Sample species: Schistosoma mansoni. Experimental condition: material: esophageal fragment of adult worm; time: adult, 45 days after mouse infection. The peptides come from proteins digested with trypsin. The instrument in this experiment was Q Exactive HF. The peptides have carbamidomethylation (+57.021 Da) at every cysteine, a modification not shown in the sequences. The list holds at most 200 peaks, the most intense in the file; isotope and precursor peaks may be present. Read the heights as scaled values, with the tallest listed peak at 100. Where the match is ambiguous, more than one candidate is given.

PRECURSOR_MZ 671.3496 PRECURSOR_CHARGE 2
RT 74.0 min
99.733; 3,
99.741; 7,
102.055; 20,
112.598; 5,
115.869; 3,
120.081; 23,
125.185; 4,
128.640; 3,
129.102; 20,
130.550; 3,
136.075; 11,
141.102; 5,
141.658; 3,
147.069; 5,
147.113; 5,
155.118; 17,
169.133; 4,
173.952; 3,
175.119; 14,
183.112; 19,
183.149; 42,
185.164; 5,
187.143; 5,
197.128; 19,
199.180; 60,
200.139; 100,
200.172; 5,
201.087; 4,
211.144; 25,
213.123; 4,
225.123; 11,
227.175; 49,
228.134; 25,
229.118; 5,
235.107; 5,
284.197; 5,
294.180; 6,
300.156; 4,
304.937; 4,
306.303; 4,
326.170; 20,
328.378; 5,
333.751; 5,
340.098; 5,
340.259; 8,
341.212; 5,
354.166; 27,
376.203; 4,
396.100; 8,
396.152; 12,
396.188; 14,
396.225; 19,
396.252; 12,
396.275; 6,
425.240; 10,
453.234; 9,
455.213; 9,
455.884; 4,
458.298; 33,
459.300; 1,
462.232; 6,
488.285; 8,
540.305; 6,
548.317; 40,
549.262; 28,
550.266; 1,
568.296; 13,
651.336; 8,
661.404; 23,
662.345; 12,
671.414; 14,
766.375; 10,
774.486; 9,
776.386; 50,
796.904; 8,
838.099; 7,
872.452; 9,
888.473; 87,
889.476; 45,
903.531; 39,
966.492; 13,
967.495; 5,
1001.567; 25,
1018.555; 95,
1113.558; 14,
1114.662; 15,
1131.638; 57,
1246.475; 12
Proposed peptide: [-17.0265]-QLEVLNLSGTER (confidence 0.90)
Formula: C57H96N16O21; Calculated monoisotopic mass: 1340.6936 Da; Precursor mass error: -6.7 ppm; Intensity explained: 16%; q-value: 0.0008; Protein's organism: Schistosoma mansoni; Residues the ladder does not order: Q1-L2, G9-E11
Marked peaks: 175.119 = y1 | 462.232 = y4 | 549.262 = y5 | 662.345 = y6 | 776.386 = y7 | 225.123 = b2 | 354.166 = b3 | 453.234 = b4 | 872.452 = y8-NH3 | 197.128 = a2 | 326.170 = a3 | 425.240 = a4 | 102.055 = Imm-E | 550.266 = y5 13C
Looks chimeric with: LPIDELIPIYR [z=2] - 211.144 = b2 | 548.317 = y4 | 568.296 = b5 | 661.404 = y5 | 774.486 = y6 | 903.531 = y7 | 1018.555 = y8 | 1131.638 = y9